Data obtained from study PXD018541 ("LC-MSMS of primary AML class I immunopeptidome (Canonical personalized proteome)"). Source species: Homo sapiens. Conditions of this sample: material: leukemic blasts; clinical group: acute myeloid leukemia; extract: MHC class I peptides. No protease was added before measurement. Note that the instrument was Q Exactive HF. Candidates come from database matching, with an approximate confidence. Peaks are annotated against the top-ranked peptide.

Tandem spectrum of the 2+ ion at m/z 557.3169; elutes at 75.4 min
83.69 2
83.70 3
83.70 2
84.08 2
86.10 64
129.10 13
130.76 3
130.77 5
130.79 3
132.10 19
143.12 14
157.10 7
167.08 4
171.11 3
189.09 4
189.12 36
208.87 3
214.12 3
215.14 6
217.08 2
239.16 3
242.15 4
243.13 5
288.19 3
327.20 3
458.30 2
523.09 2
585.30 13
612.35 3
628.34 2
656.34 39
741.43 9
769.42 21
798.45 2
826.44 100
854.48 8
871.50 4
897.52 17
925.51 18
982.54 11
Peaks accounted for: 86.10 L/I immonium; 129.10 internal GV-CO; 132.10 y1; 157.10 internal GV; 171.11 y2-H2O; 189.12 y2; 214.12 internal GVG; 242.15 internal AVA; 288.19 y3; 327.20 y4-H2O; 458.30 y5; 585.30 b5; 628.34 a6; 656.34 b6; 741.43 a7; 769.42 b7; 798.45 a8; 826.44 b8; 897.52 a9; 925.51 b9; 982.54 b10
Rank 1: REEAVALGVGL, probability 0.99
Calculated monoisotopic mass: 1112.6190 Da
Precursor mass error: +0.2 ppm
Matched intensity: 83%
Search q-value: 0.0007
Taxon: Homo sapiens
Precursor neutral mass: 1112.619 Da